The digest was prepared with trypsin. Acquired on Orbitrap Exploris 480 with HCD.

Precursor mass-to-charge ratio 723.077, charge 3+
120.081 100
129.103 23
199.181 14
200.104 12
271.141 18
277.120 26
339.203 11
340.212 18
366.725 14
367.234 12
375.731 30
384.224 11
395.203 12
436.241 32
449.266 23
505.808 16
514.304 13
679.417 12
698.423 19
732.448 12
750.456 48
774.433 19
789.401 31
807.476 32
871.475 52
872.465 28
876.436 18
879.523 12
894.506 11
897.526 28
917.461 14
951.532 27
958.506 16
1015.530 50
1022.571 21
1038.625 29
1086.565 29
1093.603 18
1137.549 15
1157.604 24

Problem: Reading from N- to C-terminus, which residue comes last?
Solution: Arginine (R).

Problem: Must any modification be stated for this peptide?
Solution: Yes. Modification(s): oxidation on M17.

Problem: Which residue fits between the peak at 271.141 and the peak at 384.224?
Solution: Difference 113.083, in line with leucine or isoleucine (L/I) (residue mass 113.084).

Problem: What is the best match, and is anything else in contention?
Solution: QAAIPVVAFIAAGSPPM[+15.9949]ILER (very high, 99%)

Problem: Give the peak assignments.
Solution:
- imm. F, 120.081
- b2, 200.104
- b3, 271.141
- internal PVVA, 367.234
- b4, 384.224
- y7 2+, 436.241
- internal PVVAF, 514.304
- b7, 679.417
- b8-H2O, 732.448
- b8, 750.456
- y7-CH4SO, 807.476
- y7, 871.475
- y8-CH4SO, 894.506
- b9, 897.526
- y9-CH4SO, 951.532
- y8, 958.506
- y9, 1015.530
- y10-CH4SO, 1022.571
- y10, 1086.565
- y11-CH4SO, 1093.603
- y11, 1157.604

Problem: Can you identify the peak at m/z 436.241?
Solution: m/z: 436.241 | Ion: y7 2+ | Description: the last 7 residues (PPMILER), charge 2+

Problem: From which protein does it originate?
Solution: 5,10-methylenetetrahydromethanopterin reductase (mer, Q6M159, Methanococcus maripaludis), residues 216 to 236.

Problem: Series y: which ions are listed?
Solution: y7, y8, y9, y10 and y11.